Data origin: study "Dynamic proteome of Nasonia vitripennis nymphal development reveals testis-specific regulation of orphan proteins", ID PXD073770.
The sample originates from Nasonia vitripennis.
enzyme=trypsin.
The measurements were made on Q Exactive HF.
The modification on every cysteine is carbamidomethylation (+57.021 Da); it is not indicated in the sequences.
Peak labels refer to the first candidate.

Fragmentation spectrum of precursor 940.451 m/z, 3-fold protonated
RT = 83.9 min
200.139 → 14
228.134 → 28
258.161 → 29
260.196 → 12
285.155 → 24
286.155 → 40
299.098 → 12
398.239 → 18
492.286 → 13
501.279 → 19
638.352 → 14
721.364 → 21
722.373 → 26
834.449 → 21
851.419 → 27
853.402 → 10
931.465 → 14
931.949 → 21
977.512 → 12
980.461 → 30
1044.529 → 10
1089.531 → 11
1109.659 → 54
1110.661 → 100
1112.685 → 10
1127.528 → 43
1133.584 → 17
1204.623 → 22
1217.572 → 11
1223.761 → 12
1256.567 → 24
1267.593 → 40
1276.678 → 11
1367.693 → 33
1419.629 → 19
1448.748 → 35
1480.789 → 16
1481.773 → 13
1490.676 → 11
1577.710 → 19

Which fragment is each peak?
* 260.196 = y2 +LK
* 492.286 = y4 +TM
* 722.373 = y6 +TE
* 851.419 = y7 +E
* 980.461 = y8 +E
* 1127.528 = y9 +F
* 1256.567 = y10 +E
* 1419.629 = y11 +Y
* 1490.676 = y12 +A
* 1577.710 = y13 +S
* 853.402 = y14^2+ +K
* 1267.593 = y21^2+
* 286.155 = b2 +VW
* 258.161 = a2

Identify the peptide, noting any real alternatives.
  VWTEQELLDKSAYEFEETETMLK, 0.99